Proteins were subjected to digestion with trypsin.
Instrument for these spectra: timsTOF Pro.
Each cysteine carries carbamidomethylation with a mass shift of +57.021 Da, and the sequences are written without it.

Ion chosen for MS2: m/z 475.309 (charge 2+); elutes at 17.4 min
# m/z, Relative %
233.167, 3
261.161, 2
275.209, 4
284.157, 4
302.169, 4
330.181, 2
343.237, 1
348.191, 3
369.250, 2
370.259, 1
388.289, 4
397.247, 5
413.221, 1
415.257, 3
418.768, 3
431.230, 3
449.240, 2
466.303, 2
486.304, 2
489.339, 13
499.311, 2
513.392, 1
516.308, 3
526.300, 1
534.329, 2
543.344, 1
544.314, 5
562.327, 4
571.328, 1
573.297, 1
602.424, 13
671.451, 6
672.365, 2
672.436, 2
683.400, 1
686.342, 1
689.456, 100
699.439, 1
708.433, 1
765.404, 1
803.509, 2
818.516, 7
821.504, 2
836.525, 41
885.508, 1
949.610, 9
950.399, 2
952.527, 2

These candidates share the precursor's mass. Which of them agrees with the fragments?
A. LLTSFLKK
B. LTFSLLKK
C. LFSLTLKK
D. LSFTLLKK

The answer is C.

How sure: 99%
Peaks accounted for:
a2	233.167
b2	261.161
y2	275.209
int(SLT)	302.169
b3-H2O	330.181
int(TLK)	343.237
b3	348.191
y3	388.289
int(SLTL)	415.257
y7^2	418.768
int(FSLT)	449.240
prec-H2O^2	466.303
y4	489.339
a5	534.329
b5-H2O	544.314
b5	562.327
y5	602.424
y6-H2O	671.451
y6-NH3	672.436
y6	689.456
b7	803.509
y7-H2O	818.516
y7	836.525
prec	949.610